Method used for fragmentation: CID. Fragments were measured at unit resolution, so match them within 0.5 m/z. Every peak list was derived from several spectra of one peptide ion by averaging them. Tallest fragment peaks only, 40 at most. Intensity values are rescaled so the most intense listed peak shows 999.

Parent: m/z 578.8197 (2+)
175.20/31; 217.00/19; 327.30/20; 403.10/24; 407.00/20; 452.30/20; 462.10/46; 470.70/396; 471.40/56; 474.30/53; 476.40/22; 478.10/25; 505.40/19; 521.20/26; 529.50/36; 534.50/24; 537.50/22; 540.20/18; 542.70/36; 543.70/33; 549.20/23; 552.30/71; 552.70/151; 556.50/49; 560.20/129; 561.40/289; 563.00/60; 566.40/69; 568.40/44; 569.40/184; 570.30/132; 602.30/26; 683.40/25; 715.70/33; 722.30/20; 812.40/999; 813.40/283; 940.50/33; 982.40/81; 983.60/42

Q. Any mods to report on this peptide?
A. No.

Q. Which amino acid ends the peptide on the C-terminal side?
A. Arginine, symbol R.

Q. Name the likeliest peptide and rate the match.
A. SEKPLQALDR (confidence 99%)

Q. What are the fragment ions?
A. {"y7+": 812.40, "y8++": 470.70, "y7+ isotope": 813.40, "b9+": 982.40, "y4+": 474.30, "b9+ isotope": 983.60, "y8+": 940.50, "y1+": 175.20, "y5+": 602.30, "b6+": 683.40, "y3+": 403.10, "b3-H2O+": 327.30, "b2+": 217.00}

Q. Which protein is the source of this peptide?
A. Eukaryotic translation initiation factor 3 subunit D (moe1, O94236), residues 227 to 236.

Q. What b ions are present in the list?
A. b2, b6 and b9.

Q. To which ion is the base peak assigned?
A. At m/z 812.40 the ion is y7+, which denotes the last 7 residues (PLQALDR), charge 1+.

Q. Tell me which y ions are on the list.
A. y1, y3, y4, y5, y7 and y8.